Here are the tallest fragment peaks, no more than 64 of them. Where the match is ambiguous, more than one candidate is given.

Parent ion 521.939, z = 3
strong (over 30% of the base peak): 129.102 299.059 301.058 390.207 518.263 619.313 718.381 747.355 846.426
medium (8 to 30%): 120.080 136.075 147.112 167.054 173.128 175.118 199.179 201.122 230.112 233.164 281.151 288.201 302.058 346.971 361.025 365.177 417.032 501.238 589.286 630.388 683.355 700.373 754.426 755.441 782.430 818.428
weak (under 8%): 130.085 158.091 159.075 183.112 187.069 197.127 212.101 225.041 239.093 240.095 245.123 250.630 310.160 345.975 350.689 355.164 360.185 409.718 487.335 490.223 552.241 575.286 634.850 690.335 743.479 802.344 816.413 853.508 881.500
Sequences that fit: {"RM[Oxidation]WVTGVVTQGASR": "99%"}
Formula: C66H110N22O20S
Monoisotopic mass: 1562.7987 Da
Matched intensity: 56%
Cleavages seen: 9 of 13
Source protein: Lactadherin (MFGE8, Q08431)
Protein's organism: Homo sapiens
Order not fixed by the main ion series: R1-W3, G11-S13
Annotated peaks:
- y6, 619.313
- y4, 390.207
- b6, 747.355
- y5, 518.263
- b7, 846.426
- y7, 718.381
- y1, 175.118
- b7-CH4SO, 782.430
- b6-CH4SO, 683.355
- VT-CO internal, 173.128
- a7, 818.428
- y5-NH3, 501.238
- VT internal, 201.122
- b6-H2O^2, 365.177
- TQ internal, 230.112
- y7-H2O, 700.373
- b4, 589.286
- b8-CH4SO, 881.500
- y1-NH3, 158.091
- TG internal, 159.075
- TQ-H2O internal, 212.101
- y2-NH3, 245.123
- y6^2, 310.160
- VT-H2O internal, 183.112
- y5-H2O^2, 250.630
- b5, 690.335
- y7-H2O^2, 350.689
- b3, 490.223

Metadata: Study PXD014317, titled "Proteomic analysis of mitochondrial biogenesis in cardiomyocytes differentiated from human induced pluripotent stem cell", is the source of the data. Species in the dataset: Homo sapiens and Mus musculus. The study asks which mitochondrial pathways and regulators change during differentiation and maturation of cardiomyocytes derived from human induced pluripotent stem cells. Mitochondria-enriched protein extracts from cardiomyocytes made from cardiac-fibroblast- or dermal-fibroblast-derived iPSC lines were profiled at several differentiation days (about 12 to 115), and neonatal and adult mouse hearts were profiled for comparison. Sample details: material: iPSC-derived cardiomyocytes; time: day 115 of differentiation; extract: mitochondria-enriched protein extract. The digesting enzyme was trypsin. Mass spectrometer used: Q Exactive.